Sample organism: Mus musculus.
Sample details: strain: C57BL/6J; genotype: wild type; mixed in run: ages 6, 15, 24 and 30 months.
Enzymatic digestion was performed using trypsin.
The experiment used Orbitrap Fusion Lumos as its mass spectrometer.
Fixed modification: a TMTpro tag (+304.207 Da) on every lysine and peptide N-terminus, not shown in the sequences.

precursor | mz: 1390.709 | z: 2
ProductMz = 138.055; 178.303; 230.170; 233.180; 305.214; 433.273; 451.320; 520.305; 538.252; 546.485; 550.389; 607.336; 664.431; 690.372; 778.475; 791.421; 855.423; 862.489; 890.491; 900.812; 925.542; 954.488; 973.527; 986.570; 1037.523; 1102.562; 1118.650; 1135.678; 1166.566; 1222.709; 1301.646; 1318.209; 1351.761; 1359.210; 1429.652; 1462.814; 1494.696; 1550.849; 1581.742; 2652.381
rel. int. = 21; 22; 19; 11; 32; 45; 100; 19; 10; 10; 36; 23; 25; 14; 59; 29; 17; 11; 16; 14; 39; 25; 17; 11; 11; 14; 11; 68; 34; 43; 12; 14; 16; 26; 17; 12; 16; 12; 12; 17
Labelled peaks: 451.320 -> y1, 550.389 -> y2, 664.431 -> y3, 778.475 -> y4, 925.542 -> y5, 1135.678 -> y7, 1222.709 -> y8, 1351.761 -> y9, 1550.849 -> y11, 433.273 -> b1, 520.305 -> b2, 607.336 -> b3, 855.423 -> b5, 954.488 -> b6, 1429.652 -> b10, 1118.650 -> y7-NH3, 690.372 -> b4-CH4SO, 791.421 -> b5-CH4SO, 890.491 -> b6-CH4SO, 1037.523 -> b7-CH4SO, 1166.566 -> b8-CH4SO, 1581.742 -> b12-CH4SO, 305.214 -> intact tag
Leading candidate: QSSM(+15.99)TVM(+15.99)EAQESPLFNNVK - 99%
Mods: oxidation on M4 and oxidation on M7 | Share of listed intensity explained: 73% | Taxon: Mus musculus | Precursor neutral mass: 2779.403 Da | Stretches of unproven order: M4-T5, M7-E8, A9-Q10, P13-L14